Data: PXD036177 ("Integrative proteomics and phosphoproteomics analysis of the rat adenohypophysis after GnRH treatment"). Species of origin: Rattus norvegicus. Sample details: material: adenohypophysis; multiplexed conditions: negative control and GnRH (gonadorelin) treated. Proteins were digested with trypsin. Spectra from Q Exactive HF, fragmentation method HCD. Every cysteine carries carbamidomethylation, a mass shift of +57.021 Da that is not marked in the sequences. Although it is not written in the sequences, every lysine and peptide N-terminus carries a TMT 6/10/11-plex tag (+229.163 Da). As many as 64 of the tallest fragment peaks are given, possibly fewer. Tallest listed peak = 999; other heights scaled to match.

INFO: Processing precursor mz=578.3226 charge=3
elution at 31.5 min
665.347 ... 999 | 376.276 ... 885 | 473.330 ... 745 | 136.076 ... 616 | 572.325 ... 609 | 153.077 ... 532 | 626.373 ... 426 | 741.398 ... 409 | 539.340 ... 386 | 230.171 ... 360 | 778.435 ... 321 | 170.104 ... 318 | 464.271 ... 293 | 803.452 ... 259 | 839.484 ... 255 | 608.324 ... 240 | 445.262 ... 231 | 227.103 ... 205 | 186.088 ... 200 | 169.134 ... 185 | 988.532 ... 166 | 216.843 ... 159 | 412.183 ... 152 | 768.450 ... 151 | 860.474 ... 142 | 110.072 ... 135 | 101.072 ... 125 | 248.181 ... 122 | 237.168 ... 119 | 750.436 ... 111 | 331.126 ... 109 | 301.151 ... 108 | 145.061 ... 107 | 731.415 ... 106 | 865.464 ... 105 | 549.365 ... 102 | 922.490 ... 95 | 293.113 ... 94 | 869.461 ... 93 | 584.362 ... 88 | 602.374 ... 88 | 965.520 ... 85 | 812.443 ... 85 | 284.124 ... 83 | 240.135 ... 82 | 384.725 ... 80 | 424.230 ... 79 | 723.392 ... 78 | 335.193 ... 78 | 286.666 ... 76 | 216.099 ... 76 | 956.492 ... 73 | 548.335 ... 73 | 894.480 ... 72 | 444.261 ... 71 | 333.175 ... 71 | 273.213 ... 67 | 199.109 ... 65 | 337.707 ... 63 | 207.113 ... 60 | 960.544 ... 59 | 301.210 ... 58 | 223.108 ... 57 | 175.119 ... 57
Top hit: DVQPVAYEEPK, 0.99
Monoisotopic mass: 1731.9449 Da | Cleavages seen: 8 of 10 | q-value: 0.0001 | From protein: Mothers against decapentaplegic homolog 5 (Smad5, Q9R1V3) | Residues: 259-269 | Measured neutral mass: 1731.946 Da
Ions assigned:
665.347 ... 999 unknown | 376.276 ... 885 y1 | 473.330 ... 745 y2 | 136.076 ... 616 imm(Y) | 572.325 ... 609 b3 | 153.077 ... 532 unknown | 626.373 ... 426 unknown | 741.398 ... 409 unknown | 539.340 ... 386 unknown | 230.171 ... 360 tag ion | 778.435 ... 321 unknown | 170.104 ... 318 unknown | 464.271 ... 293 unknown | 803.452 ... 259 unknown | 839.484 ... 255 b6 | 608.324 ... 240 unknown | 445.262 ... 231 unknown | 227.103 ... 205 unknown | 186.088 ... 200 unknown | 169.134 ... 185 unknown | 988.532 ... 166 unknown | 216.843 ... 159 unknown | 412.183 ... 152 unknown | 768.450 ... 151 b5 | 860.474 ... 142 unknown | 110.072 ... 135 unknown | 101.072 ... 125 imm(Q) | 248.181 ... 122 unknown | 237.168 ... 119 y2²⁺ | 750.436 ... 111 b5-H2O | 331.126 ... 109 unknown | 301.151 ... 108 unknown | 145.061 ... 107 unknown | 731.415 ... 106 y4 | 865.464 ... 105 unknown | 549.365 ... 102 unknown | 922.490 ... 95 unknown | 293.113 ... 94 unknown | 869.461 ... 93 unknown | 584.362 ... 88 y3-H2O | 602.374 ... 88 y3 | 965.520 ... 85 y6 | 812.443 ... 85 unknown | 284.124 ... 83 unknown | 240.135 ... 82 unknown | 384.725 ... 80 unknown | 424.230 ... 79 unknown | 723.392 ... 78 unknown | 335.193 ... 78 unknown | 286.666 ... 76 unknown | 216.099 ... 76 unknown | 956.492 ... 73 unknown | 548.335 ... 73 unknown | 894.480 ... 72 y5 | 444.261 ... 71 b2 | 333.175 ... 71 unknown | 273.213 ... 67 unknown | 199.109 ... 65 unknown | 337.707 ... 63 unknown | 207.113 ... 60 unknown | 960.544 ... 59 unknown | 301.210 ... 58 unknown | 223.108 ... 57 unknown | 175.119 ... 57 unknown
Likely also present: GSAYGLSGADSYK (3+, m/z 578.64): b3 445.262, y2 539.340, b4 608.324, y3 626.373, b5 665.347, y4 741.398, b6 778.435, b7 865.464, y6 869.461, b8 922.490, y7 956.492